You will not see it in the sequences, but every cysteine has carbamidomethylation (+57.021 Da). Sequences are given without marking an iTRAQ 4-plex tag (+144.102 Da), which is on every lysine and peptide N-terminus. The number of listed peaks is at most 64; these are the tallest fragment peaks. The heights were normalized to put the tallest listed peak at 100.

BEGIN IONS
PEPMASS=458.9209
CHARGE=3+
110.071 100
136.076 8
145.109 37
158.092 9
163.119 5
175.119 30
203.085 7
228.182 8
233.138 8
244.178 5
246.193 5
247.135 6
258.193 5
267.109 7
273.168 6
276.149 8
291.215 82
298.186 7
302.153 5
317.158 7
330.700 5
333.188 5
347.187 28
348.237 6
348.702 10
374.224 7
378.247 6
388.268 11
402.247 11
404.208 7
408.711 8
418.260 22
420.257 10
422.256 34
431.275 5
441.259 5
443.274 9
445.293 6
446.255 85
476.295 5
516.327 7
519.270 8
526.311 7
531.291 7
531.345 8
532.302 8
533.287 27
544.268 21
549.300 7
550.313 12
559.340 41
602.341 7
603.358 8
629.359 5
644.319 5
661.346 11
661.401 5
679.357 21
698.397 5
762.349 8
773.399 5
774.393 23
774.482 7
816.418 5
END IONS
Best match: MAVLHEQMK, probability 99%
Mods: only the fixed ones
Molecular formula: C54[13C]6H103N15[15N]2O15S2
Matched intensity: 61%
Cleavages seen: 8 of 8
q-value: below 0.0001
Organism: Mus musculus
Stretches of unproven order: none
Peaks accounted for: 110.07 immonium H | 446.26 b3+ | 291.22 y1+ | 559.34 b4+ | 145.11 whole tag | 422.26 y2+ | 347.19 b2+ | 533.29 y3-NH3+ | 418.26 a3+ | 679.36 y4+ | 550.31 y3+ | 661.35 y4-H2O+ | 348.70 b5++ | 276.15 b1+ | 532.30 y3-H2O+ | 408.71 y5++ | 531.35 a4+ | 267.11 internal HE | 816.42 y5+

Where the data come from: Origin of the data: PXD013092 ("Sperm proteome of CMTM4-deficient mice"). Source species: Mus musculus. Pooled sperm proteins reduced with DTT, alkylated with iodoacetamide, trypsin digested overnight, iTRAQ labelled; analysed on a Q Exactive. Conditions of this sample: material: sperm; itraq mix: Cmtm4 knockout and wild type. The proteins were cleaved with trypsin. These spectra were measured on Q Exactive.